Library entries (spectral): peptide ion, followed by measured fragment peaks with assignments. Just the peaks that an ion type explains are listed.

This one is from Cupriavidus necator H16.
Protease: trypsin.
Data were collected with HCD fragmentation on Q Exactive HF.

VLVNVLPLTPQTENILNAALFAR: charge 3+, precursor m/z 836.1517
mz[175.119] = 1312 y1; mz[183.149] = 865 LP-CO internal
mz[185.165] = 1930 a2; mz[186.124] = 550 VN-CO internal
mz[198.124] = 416 PQ-CO internal; mz[211.144] = 1274 LP internal
mz[213.160] = 3379 b2; mz[214.119] = 2280 VN internal
mz[226.119] = 2252 PQ internal; mz[246.156] = 1279 y2
mz[294.181] = 477 PLT-H2O internal; mz[309.155] = 690 TPQ-H2O internal
mz[312.192] = 1819 PLT internal; mz[312.228] = 959 b3
mz[313.187] = 2205 VNV internal; mz[327.167] = 1077 TPQ internal
mz[327.202] = 2042 LVN internal; mz[345.140] = 360 TEN internal
mz[393.224] = 1887 y3; mz[398.277] = 647 a4
mz[409.245] = 660 b4-NH3; mz[412.255] = 592 ILNA internal
mz[425.275] = 394 LPLT internal; mz[426.271] = 5073 b4
mz[456.208] = 681 PQTE internal; mz[497.345] = 926 a5
mz[506.307] = 1283 y4; mz[508.313] = 1241 b5-NH3
mz[525.340] = 3147 b5; mz[537.304] = 475 PLTPQ internal
mz[570.252] = 1083 PQTEN internal; mz[577.345] = 1956 y5
mz[610.427] = 368 a6; mz[621.398] = 1110 b6-NH3
mz[638.425] = 2273 b6; mz[648.383] = 2015 y6
mz[683.336] = 1172 PQTENI internal; mz[762.426] = 5781 y7
mz[770.418] = 951 y14-H2O(2+); mz[770.914] = 1619 y14-NH3(2+)
mz[779.423] = 3726 y14(2+); mz[821.441] = 522 y15-NH3(2+)
mz[829.946] = 718 y15(2+); mz[858.486] = 398 y8-NH3
mz[875.510] = 10000 y8; mz[886.484] = 431 y16(2+)
mz[926.013] = 525 y17-H2O(2+); mz[926.511] = 1084 y17-NH3(2+)
mz[931.599] = 325 b9-H2O; mz[932.587] = 424 b9-NH3
mz[935.016] = 1505 y17(2+); mz[949.606] = 685 b9
mz[991.557] = 552 y18(2+); mz[1102.645] = 2930 y10
mz[1231.680] = 1466 y11; mz[1332.729] = 2384 y12
mz[1443.761] = 316 y13-NH3; mz[1460.782] = 406 y13
mz[1539.825] = 320 y14-H2O; mz[1540.824] = 830 y14-NH3
mz[1557.838] = 3020 y14; mz[1658.898] = 364 y15
Confidence: almost certain, 99%

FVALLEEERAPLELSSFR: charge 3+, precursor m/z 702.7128
mz[157.134] = 530 AL-CO internal; mz[169.097] = 125 AP internal
mz[175.119] = 647 y1; mz[185.128] = 632 AL internal
mz[199.181] = 208 LL-CO internal; mz[201.124] = 181 LS internal
mz[219.149] = 4750 a2; mz[227.175] = 140 LL internal
mz[243.134] = 128 LE internal; mz[247.144] = 2812 b2
mz[259.093] = 131 EE internal; mz[284.197] = 197 VAL internal
mz[298.212] = 147 ALL internal; mz[318.181] = 2020 b3
mz[403.270] = 289 a4; mz[431.264] = 366 b4
mz[496.251] = 339 y4; mz[588.331] = 417 y10(2+)
mz[609.335] = 495 y5; mz[652.853] = 737 y11(2+)
mz[708.867] = 206 y12-NH3(2+); mz[717.373] = 1166 y12(2+)
mz[738.381] = 340 y6; mz[772.889] = 470 y13-H2O(2+)
mz[781.895] = 2865 y13(2+); mz[829.432] = 152 y14-H2O(2+)
mz[838.437] = 4216 y14(2+); mz[851.463] = 153 y7
mz[885.975] = 121 y15-H2O(2+); mz[894.979] = 2096 y15(2+)
mz[895.480] = 2845 y15(2+) isotope; mz[921.491] = 449 y16-H2O(2+)
mz[930.498] = 10000 y16(2+); mz[948.516] = 607 y8
mz[980.033] = 660 y17(2+); mz[1019.551] = 322 y9
mz[1158.621] = 187 b10
Confidence: almost certain, 99%

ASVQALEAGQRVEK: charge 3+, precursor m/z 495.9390
mz[129.066] = 313 AG internal; mz[129.102] = 1810 y1-H2O
mz[130.086] = 1554 y1-NH3; mz[131.082] = 4316 a2
mz[141.066] = 493 b2-H2O; mz[147.113] = 2300 y1
mz[157.134] = 2212 AL-CO internal; mz[159.076] = 3452 b2
mz[159.113] = 3713 SV-CO internal; mz[169.097] = 489 SV-H2O internal
mz[172.108] = 483 QA-CO internal; mz[185.128] = 1843 AL internal
mz[187.108] = 1278 SV internal; mz[200.104] = 1807 QA internal
mz[215.139] = 392 LE-CO internal; mz[225.123] = 363 LE-H2O internal
mz[228.134] = 3391 VQ internal; mz[240.134] = 4519 b3-H2O
mz[243.134] = 1202 LE internal; mz[258.145] = 975 b3
mz[276.155] = 506 y2; mz[296.161] = 963 ALE-H2O internal
mz[299.171] = 1047 VQA internal; mz[313.187] = 410 QAL internal
mz[314.171] = 467 ALE internal; mz[315.167] = 565 SVQ internal
mz[375.223] = 290 y3; mz[386.205] = 284 b4
mz[394.224] = 1827 y7(2+); mz[449.739] = 361 y8-H2O(2+)
mz[458.749] = 1841 y8(2+); mz[515.289] = 3789 y9(2+)
mz[550.807] = 9707 y10(2+); mz[597.317] = 409 b12-NH3(2+)
mz[605.831] = 5034 b12(2+); mz[606.324] = 10000 y11-NH3(2+)
mz[614.836] = 7402 y11(2+); mz[664.371] = 4160 y12(2+)
mz[707.887] = 2435 y13(2+); mz[716.406] = 3474 y6
mz[787.441] = 5444 y7; mz[898.476] = 347 y8-H2O
mz[916.484] = 5498 y8; mz[1029.570] = 2450 y9
mz[1100.604] = 2382 y10
Confidence: almost certain, 99%